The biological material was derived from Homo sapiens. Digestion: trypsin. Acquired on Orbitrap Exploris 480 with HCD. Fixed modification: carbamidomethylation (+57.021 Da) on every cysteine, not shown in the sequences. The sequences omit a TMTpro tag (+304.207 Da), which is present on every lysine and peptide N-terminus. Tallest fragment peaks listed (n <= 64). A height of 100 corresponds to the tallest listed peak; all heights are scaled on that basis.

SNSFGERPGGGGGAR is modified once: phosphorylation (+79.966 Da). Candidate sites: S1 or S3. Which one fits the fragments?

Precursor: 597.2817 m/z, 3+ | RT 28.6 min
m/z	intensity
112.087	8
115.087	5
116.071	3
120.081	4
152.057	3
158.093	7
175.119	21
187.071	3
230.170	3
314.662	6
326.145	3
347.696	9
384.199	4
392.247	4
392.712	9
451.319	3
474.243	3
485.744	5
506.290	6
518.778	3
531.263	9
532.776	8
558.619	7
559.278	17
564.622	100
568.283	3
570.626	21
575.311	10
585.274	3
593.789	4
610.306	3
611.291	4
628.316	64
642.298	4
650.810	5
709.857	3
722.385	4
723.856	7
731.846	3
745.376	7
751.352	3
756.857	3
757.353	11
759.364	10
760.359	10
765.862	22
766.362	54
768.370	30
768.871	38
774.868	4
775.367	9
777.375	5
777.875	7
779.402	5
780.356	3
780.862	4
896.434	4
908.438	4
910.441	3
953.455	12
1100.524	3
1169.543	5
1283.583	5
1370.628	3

Localization to S3 is in line with b1 at 392.247 and b2 at 506.290; localization to S1 is not. S3 bears the modification, and the peptide is SNS[Phospho]FGERPGGGGGAR.

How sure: near certain, 99%
Identified fragments:
precursor-H3PO4(3+) 564.622
y8 628.316
y1 175.119
y12(2+) 559.278
y11-NH3 953.455
b3-H3PO4 575.311
y7 531.263
y9(2+) 392.712
b7-H3PO4(2+) 532.776
imm. R-NH3 112.087
b13-H3PO4(2+) 723.856
y1-NH3 158.093
b2 506.290
y8(2+) 314.662
b5-H3PO4 779.402
y11(2+) 485.744
y14-H3PO4(2+) 650.810
y9-NH3(2+) 384.199
imm. F 120.081
y8-NH3 611.291
y13-H3PO4(2+) 593.789
b4-H3PO4 722.385
b1 392.247
b6-H3PO4 908.438
y10-NH3 896.434
y12-NH3 1100.524
y6 474.243
internal-GE 187.071
internal-PGGGG 326.145